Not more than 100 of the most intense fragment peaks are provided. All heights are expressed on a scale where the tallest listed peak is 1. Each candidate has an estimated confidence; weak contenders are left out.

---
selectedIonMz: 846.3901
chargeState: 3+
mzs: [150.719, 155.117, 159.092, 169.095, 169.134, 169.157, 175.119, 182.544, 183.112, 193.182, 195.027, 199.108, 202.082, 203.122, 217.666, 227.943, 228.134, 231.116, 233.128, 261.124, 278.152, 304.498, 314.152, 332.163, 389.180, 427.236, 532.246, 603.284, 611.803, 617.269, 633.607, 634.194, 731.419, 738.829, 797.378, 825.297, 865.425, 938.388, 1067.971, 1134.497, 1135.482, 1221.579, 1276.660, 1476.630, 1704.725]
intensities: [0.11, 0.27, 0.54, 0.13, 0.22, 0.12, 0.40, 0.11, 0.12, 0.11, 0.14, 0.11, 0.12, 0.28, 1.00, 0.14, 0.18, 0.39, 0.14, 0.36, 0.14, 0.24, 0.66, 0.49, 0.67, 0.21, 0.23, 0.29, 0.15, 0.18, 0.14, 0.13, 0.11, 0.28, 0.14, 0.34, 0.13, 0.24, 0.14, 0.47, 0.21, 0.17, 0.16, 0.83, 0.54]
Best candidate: VMTIPYQPMPASSPVIC[Cysteinyl]AGGQDR
Certainty: low
Runners-up: none found
Fragment matches:
  169.095 int(PA)
  175.119 y1
  203.122 a2
  231.116 b2
  233.128 int(PY-CO)
  261.124 int(PY)
  314.152 b3-H2O
  332.163 b3
  389.180 int(PYQ)
  427.236 b4-H2O
  532.246 y5
  603.284 y6
  738.829 y14++
  825.297 y7
  938.388 y8
  1134.497 y10
  1476.630 y14
  1704.725 y16

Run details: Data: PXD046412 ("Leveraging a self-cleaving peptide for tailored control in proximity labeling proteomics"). organism=Homo sapiens. Conditions of this sample: material: cells; extract: streptavidin pull-down of biotinylated proteins. The proteins underwent trypsin digestion. Instrument of acquisition: Q Exactive HF. Note that fragments of known charge are reported as if singly charged.